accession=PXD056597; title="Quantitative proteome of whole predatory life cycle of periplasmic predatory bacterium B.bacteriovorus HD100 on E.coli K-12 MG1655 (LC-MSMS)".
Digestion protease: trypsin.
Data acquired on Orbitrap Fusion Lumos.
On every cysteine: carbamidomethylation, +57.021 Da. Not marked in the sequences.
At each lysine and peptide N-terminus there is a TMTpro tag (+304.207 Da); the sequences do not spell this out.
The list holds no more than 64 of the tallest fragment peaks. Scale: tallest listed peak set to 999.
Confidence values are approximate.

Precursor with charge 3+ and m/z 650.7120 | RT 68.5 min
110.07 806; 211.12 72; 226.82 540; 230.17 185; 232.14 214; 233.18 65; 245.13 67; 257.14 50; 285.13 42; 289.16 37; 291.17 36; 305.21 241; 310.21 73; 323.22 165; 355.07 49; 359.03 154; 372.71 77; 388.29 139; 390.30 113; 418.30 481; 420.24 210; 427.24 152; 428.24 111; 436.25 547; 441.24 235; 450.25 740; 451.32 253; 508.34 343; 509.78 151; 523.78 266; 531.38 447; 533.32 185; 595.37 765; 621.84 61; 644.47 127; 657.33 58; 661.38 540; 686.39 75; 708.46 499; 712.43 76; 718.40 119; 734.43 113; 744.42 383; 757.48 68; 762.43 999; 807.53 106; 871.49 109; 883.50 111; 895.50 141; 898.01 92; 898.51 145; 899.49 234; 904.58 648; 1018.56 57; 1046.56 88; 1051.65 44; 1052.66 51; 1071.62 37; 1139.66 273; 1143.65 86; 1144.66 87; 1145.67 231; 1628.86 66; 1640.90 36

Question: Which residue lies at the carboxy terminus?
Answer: K, that is, lysine.

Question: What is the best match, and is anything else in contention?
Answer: {"DLQTHFPVISGK": "very strong, 99%"}

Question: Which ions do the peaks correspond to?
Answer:
110.07: H immonium
245.13: FP internal
257.14: HF-CO internal
285.13: HF internal
305.21: intact tag
310.21: PVI internal
420.24: b1
441.24: b5-H2O^2
450.25: b5^2
451.32: y1
508.34: y2
523.78: b6^2
533.32: b2
595.37: y3
621.84: b8^2
661.38: b3
708.46: y4
734.43: a4
744.42: b4-H2O
762.43: b4
807.53: y5
871.49: a5
899.49: b5
904.58: y6
1018.56: a6
1046.56: b6
1051.65: y7
1052.66: y7+i